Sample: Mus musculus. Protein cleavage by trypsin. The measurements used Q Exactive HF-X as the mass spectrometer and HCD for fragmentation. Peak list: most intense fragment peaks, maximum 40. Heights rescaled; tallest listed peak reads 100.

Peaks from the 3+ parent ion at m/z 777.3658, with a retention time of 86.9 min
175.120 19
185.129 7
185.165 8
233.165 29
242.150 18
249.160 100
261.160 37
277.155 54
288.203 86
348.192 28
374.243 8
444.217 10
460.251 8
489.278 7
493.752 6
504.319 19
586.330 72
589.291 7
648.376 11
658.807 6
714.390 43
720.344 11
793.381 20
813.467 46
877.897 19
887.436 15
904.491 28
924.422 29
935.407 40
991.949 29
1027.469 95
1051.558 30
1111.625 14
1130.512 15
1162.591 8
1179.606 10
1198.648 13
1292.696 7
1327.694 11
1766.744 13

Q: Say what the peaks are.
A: 175.120: y1 +R | 288.203: y2 +I | 460.251: y4 +GD | 589.291: y5 +E | 793.381: y7 +GF | 924.422: y8 +M | 720.344: y12++ | 877.897: y15++ +EAD | 935.407: y16++ +D | 991.949: y17++ +L | 1027.469: y18++ +A | 277.155: b2 +YL | 348.192: b3 +A | 249.160: a2 | 185.129: int. LA

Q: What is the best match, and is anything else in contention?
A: YLALDEADRMIDMGFEGDIR
Chance of being right: 99%